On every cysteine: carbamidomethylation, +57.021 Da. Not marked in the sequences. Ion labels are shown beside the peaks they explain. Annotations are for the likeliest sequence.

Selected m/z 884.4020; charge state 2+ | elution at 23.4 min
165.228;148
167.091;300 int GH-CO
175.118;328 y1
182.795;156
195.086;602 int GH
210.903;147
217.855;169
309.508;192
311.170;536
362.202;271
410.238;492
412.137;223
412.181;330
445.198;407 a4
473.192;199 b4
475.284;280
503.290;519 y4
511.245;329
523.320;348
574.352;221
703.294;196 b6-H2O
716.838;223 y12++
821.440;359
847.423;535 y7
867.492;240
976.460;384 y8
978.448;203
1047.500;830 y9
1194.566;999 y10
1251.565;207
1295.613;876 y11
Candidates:
#1 FMGHTFAETQDEAKR 99%
Modifications: none
Share of listed intensity explained: 57%
Bonds covered: 8 of 14
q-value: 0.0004
Organism: Flavobacterium johnsoniae
Neutral mass: 1766.789 Da
Residues the ladder does not order: F1-G3, T9-D11, E12-K14

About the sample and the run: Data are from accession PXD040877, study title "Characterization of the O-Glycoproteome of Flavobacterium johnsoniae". Species of origin: Flavobacterium johnsoniae UW101. Sample details: strain: UW101; material: soluble fraction; extract: SDS-PAGE gel bands, trypsin digest. Proteins were cut into peptides with trypsin. The experiment used Orbitrap Fusion Lumos as its mass spectrometer.